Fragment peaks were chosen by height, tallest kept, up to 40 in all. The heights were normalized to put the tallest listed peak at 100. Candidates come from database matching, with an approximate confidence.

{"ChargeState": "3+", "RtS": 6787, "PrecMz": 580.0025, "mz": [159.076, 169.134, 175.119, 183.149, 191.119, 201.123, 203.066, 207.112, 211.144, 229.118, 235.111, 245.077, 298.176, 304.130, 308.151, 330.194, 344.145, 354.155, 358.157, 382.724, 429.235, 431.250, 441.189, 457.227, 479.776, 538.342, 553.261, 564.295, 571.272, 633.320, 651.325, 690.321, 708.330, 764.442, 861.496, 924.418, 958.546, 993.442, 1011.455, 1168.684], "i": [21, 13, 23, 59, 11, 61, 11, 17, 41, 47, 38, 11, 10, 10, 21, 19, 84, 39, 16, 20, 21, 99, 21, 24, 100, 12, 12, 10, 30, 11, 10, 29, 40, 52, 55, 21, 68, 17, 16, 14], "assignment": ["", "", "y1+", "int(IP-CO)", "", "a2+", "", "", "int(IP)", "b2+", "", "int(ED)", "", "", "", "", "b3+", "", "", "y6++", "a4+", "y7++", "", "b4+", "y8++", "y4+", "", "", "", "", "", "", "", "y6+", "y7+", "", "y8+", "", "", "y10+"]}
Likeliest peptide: VEDIIPLPPPEHLIR (0.99)
PTMs: none; Formula: C81H132N20O22; Precursor error: +1.8 ppm; Intensity explained: 64%; Neutral mass: 1736.986 Da; Order taken from the database: V1-E2, P6-L7, P10-E11, H12-I14

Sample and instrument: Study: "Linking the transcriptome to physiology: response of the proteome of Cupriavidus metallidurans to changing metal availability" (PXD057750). The sample was obtained from Cupriavidus metallidurans CH34. Sample details: medium: Tris-buffered mineral salt medium with sodium gluconate. Proteins were cut into peptides with trypsin. Acquisition: HCD on Orbitrap Exploris 480.